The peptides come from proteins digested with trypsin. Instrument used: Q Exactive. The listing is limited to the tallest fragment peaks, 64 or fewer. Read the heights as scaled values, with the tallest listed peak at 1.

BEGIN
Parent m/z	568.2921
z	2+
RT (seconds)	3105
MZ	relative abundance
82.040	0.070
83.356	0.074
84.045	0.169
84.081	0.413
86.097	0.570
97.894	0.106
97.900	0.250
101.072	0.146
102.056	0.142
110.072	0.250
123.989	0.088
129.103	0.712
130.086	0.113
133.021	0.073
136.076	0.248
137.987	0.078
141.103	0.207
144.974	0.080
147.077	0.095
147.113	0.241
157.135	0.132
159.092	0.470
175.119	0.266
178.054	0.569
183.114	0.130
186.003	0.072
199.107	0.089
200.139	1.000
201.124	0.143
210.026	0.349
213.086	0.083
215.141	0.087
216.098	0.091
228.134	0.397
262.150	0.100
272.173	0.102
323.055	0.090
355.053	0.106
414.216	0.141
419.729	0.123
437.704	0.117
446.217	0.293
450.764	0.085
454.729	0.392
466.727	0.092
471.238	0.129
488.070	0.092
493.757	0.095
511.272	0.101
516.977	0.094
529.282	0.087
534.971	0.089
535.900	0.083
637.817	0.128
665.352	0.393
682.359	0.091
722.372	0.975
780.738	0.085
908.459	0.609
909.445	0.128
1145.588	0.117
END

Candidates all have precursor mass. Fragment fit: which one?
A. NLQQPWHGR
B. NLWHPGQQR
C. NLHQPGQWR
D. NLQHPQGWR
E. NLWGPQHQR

(E)
Ion types: b and y; matched: 5 for A, 7 for B, 5 for C, 5 for D and 9 for E.

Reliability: almost certain
Ions assigned: a2 (200.139) | y6 (722.372) | y7 (908.459) | imm. L/I (86.097) | imm. W (159.092) | b2 (228.134) | y5 (665.352) | y7^2 (454.729) | y7-NH3^2 (446.217) | y1 (175.119) | imm. H (110.072) | imm. Q-NH3 (84.045) | imm. Q (101.072) | b3 (414.216) | b4 (471.238) | y8^2 (511.272)